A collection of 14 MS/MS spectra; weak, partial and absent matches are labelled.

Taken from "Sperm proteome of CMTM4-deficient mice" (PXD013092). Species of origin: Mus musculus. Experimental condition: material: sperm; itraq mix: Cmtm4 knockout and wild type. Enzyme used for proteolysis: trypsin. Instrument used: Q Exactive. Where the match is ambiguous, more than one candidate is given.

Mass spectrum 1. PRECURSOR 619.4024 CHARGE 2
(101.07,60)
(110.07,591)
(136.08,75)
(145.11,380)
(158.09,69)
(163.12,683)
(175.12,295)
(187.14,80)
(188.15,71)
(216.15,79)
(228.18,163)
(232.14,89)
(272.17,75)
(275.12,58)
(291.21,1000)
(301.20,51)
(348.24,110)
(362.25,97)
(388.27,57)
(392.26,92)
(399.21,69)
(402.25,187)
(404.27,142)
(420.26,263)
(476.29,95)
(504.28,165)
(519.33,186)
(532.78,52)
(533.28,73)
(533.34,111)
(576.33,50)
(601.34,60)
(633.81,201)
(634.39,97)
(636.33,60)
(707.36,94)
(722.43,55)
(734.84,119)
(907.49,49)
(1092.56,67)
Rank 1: unknown

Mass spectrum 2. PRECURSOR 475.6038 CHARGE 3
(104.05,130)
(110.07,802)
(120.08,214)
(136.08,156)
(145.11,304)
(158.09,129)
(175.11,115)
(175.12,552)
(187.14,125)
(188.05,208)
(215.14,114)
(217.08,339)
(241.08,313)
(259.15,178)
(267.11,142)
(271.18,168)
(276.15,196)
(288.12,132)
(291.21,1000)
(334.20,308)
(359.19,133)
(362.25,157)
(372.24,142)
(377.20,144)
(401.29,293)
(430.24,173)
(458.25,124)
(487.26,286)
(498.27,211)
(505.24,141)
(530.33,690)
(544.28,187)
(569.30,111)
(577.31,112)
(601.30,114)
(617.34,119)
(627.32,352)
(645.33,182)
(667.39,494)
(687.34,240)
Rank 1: no reliable match

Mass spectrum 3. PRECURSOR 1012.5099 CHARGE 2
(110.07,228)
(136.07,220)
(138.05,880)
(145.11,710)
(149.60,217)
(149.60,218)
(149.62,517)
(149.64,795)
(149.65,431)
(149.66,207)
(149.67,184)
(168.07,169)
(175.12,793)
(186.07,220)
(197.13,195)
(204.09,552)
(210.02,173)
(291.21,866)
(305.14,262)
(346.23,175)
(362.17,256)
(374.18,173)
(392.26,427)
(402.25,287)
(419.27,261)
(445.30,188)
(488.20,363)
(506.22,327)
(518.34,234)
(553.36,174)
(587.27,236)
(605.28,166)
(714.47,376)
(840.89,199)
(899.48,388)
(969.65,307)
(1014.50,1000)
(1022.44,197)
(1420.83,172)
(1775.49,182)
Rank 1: no confident match

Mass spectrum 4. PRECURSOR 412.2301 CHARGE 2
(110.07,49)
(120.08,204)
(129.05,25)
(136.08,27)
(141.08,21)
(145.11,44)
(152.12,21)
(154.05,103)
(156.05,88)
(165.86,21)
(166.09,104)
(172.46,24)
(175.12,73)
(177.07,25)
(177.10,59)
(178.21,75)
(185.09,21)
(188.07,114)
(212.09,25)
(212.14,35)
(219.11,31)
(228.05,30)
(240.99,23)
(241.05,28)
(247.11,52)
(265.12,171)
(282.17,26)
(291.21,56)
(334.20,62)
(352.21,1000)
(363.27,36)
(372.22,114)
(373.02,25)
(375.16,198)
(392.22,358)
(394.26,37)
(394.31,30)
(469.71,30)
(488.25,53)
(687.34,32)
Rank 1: no confident match

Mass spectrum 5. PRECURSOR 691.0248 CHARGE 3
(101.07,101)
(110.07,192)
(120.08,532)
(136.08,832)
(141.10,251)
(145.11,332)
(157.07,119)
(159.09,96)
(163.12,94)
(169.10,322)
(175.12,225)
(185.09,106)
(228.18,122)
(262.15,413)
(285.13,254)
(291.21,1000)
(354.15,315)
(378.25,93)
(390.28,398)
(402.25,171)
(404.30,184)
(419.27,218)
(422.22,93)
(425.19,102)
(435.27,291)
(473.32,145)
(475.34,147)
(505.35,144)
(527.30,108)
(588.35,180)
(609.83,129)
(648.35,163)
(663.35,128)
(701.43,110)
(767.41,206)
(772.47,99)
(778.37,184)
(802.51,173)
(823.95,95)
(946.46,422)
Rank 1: none found

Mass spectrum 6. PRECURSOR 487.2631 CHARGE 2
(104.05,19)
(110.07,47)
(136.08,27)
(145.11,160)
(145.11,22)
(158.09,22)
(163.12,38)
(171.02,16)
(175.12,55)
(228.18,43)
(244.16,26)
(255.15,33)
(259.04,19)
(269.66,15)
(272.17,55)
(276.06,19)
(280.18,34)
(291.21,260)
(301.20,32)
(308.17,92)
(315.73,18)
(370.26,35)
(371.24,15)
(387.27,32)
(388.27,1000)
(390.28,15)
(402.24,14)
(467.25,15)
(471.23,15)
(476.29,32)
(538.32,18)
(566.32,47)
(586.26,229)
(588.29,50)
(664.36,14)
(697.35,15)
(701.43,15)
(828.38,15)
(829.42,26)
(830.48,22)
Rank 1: none found

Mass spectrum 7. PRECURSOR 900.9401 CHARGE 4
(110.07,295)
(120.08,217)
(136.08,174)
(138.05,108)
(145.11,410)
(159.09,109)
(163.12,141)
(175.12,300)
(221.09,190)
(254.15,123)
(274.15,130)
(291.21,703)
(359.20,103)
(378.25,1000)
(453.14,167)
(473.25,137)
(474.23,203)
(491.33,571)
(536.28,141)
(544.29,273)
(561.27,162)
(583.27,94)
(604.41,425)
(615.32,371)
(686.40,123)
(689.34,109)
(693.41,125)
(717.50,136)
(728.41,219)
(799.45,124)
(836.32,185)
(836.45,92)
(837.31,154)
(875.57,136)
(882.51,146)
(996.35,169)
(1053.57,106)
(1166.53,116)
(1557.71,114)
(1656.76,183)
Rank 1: unknown

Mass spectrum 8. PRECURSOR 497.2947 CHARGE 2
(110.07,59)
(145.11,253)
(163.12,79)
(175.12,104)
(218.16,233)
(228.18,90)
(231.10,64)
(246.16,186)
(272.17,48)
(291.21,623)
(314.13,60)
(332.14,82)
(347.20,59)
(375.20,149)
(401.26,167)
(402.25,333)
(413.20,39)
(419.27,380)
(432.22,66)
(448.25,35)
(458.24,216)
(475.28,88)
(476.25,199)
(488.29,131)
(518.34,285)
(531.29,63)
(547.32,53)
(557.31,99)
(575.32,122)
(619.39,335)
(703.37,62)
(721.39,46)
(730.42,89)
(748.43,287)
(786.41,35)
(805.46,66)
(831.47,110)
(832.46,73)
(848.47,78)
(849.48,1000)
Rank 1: [iTRAQ4plex]-TEGGITK[iTRAQ4plex]
ID confidence: 35%
Lower-ranked matches: none
Interpreted peaks:
  145.11 tag ion
  218.16 a1
  246.16 b1
  291.21 y1
  347.20 a2
  375.20 b2
  432.22 b3
  488.29 prec-18^2
  619.39 y5
  703.37 b6
  730.42 y6-18
  748.43 y6

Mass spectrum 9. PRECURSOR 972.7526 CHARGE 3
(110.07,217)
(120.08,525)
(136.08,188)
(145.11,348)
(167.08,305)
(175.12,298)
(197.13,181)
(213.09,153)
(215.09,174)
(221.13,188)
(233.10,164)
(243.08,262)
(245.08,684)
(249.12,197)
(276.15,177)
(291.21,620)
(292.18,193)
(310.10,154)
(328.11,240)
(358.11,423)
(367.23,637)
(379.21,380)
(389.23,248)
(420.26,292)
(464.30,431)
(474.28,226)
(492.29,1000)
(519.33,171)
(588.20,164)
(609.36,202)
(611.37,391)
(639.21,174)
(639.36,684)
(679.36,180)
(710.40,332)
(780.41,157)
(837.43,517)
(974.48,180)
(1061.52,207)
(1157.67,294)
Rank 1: unidentified

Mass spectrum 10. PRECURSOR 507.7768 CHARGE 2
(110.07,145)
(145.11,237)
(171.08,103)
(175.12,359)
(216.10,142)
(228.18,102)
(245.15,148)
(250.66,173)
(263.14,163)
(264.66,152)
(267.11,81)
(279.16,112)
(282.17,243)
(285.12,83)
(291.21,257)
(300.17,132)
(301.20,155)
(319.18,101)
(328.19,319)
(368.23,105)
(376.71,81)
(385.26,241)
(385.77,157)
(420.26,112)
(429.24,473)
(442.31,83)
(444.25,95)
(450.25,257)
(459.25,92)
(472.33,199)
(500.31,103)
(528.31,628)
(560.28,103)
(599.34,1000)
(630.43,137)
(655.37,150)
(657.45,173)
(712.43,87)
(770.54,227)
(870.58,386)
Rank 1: unassigned

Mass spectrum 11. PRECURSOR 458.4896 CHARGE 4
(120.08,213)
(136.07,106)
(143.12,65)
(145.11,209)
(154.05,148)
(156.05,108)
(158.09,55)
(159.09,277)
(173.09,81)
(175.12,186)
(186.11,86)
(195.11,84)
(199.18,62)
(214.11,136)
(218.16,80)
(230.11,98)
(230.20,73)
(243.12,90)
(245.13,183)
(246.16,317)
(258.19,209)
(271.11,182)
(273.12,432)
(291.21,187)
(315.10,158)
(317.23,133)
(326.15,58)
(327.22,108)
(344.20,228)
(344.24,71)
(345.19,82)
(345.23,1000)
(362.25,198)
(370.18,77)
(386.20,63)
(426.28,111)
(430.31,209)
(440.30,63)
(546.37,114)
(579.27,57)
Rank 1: unknown

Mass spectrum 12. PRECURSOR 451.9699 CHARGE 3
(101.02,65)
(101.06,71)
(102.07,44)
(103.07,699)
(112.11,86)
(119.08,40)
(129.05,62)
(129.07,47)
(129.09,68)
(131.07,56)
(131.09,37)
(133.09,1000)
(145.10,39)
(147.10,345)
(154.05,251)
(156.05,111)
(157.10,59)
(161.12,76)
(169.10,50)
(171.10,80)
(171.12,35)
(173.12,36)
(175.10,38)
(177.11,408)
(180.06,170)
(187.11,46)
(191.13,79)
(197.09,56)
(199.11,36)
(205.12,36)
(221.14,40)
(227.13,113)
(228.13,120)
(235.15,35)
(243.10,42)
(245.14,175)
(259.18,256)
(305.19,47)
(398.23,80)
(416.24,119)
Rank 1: not identified

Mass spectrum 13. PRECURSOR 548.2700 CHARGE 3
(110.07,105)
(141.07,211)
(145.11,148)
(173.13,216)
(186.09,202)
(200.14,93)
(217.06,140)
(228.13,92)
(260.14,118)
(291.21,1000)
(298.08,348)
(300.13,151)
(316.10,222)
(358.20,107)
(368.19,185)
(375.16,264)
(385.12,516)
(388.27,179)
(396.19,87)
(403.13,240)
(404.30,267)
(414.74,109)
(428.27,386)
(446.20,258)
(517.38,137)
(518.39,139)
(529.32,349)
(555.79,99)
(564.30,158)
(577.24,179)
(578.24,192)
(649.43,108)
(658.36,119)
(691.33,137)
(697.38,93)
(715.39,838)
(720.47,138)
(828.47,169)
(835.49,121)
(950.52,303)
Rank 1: none found

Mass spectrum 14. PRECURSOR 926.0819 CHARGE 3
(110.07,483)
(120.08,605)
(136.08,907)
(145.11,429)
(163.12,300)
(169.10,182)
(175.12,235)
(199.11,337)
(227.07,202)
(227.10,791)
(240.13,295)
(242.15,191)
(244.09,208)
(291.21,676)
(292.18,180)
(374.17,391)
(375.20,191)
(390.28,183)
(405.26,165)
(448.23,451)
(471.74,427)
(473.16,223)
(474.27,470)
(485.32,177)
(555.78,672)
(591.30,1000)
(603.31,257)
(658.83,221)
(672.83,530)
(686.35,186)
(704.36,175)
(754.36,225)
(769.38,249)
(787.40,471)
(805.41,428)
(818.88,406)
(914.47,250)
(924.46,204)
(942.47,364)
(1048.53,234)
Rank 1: unknown